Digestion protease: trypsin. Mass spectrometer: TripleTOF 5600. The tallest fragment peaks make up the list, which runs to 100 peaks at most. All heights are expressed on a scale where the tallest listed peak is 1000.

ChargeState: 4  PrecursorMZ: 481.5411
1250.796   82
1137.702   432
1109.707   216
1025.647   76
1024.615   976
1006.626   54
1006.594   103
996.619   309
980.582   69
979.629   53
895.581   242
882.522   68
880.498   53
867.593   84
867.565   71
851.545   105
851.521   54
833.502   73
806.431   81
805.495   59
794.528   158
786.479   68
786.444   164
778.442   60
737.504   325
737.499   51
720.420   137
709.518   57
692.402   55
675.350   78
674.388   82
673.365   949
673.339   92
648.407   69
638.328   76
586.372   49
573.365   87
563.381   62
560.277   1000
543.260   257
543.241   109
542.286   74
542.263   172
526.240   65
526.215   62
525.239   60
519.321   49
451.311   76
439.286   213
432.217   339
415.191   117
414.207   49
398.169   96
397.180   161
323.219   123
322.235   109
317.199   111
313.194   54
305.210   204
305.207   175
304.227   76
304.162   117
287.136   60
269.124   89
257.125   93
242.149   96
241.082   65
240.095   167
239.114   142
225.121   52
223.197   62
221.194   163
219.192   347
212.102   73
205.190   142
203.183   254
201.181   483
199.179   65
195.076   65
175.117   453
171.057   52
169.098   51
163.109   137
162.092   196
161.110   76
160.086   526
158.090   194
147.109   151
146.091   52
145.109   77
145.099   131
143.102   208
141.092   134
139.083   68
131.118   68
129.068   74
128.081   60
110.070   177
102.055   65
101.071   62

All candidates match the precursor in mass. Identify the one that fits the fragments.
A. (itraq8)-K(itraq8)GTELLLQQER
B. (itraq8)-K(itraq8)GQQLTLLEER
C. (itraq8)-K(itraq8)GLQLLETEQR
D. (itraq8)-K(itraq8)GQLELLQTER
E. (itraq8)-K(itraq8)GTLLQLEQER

Chosen: A ((itraq8)-K(itraq8)GTELLLQQER). Number of matched b and y ions: 12 for A, 4 for B, 4 for C, 4 for D and 6 for E.

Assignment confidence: firm
Fragment matches: 560.277 = y4; 1024.615 = b4; 673.365 = y5; 175.117 = y1; 1137.702 = b5; 432.217 = y3; 737.504 = b1; 996.619 = a4; 543.260 = y4-NH3; 895.581 = b3; 1109.707 = a5; 439.286 = b3-H2O(2+); 305.210 = cleaved tag; 158.090 = y1-NH3; 542.263 = y4-H2O; 786.444 = y6; 794.528 = b2; 304.162 = y2; 415.191 = y3-NH3; 242.149 = int LQ; 257.125 = int QQ; 867.593 = a3; 1250.796 = b6; 882.522 = y7-NH3; 102.055 = immonium E; 101.071 = immonium Q; 287.136 = y2-NH3; 709.518 = a1; 1006.626 = b4-H2O; 414.207 = y3-H2O